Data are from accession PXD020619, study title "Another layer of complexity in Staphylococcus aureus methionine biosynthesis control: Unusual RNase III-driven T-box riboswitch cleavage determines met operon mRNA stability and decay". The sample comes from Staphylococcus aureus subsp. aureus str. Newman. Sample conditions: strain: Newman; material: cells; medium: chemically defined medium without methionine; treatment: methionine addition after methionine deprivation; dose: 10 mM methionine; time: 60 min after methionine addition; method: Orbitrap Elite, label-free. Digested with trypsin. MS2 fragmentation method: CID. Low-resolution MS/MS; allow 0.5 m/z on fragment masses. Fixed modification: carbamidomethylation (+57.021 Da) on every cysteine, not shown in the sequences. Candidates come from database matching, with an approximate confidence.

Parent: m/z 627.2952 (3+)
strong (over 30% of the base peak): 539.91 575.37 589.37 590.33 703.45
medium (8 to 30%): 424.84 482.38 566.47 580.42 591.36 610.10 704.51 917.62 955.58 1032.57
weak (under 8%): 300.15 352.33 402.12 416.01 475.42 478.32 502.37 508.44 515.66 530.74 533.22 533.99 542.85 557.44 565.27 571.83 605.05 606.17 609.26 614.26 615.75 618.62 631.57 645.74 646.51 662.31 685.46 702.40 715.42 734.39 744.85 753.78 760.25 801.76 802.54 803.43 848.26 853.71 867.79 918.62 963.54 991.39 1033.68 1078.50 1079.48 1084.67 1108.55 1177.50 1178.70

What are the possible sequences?
M[Oxidation]KEQEWDDVIDTNLK (99%)

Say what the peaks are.
424.84 b6++, 475.42 y4+, 482.38 b7++, 533.22 b4+, 539.91 b8++, 580.42 b9-H2O++, 589.37 b9++, 590.33 y5+, 591.36 y5+ iso1, 610.10 y10++, 662.31 b5+, 685.46 y6-H2O+, 703.45 y6+, 704.51 y6+ iso1, 802.54 y7+, 803.43 y7+ iso1, 917.62 y8+, 918.62 y8+ iso1, 963.54 b7+, 1032.57 y9+, 1033.68 y9+ iso1, 1078.50 b8+, 1079.48 b8+ iso1, 1177.50 b9+

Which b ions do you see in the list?
b4, b5, b6, b7, b8 and b9.